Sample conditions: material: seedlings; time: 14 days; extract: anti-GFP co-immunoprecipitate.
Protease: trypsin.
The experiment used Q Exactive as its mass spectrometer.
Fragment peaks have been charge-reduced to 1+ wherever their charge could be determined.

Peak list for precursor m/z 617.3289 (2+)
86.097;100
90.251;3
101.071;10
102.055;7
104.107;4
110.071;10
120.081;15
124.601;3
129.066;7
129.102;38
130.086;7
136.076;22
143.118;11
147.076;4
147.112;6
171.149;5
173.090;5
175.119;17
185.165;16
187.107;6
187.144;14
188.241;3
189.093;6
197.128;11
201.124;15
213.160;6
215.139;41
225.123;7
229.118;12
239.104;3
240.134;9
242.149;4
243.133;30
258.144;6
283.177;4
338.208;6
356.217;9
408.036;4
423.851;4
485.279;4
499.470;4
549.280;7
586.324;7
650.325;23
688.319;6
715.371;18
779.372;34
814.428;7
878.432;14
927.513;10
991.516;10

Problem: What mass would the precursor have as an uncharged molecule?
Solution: 1232.643 Da, where the mass equals 2 times (m/z − 1.00728).

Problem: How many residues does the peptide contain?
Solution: 11 residues in total.

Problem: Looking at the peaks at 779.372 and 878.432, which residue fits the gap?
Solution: The residue mass of valine (V) is 99.068, which matches the gap of 99.060.

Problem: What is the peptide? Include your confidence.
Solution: EILVETGLM(ox)GR (confidence 0.99)

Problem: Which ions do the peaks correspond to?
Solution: imm. L/I = 86.097 | a2 = 215.139 | y7 = 779.372 | b2 = 243.133 | y6 = 650.325 | y7-CH4SO = 715.371 | y1 = 175.119 | internal-LV-CO = 185.165 | internal-VE-CO = 201.124 | y8 = 878.432 | internal-VE = 229.118 | y9 = 991.516 | b3 = 356.217 | a1 = 102.055 | b2-H2O = 225.123 | y5 = 549.280 | internal-LV = 213.160 | b3-H2O = 338.208 | y5-CH4SO = 485.279

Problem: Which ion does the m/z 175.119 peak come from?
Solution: The annotation at m/z 175.119 is y1, which stands for the last residue (R), charge 1+.

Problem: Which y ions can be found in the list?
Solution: y1, y5, y6, y7, y8 and y9.

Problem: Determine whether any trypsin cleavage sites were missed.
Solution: No, none.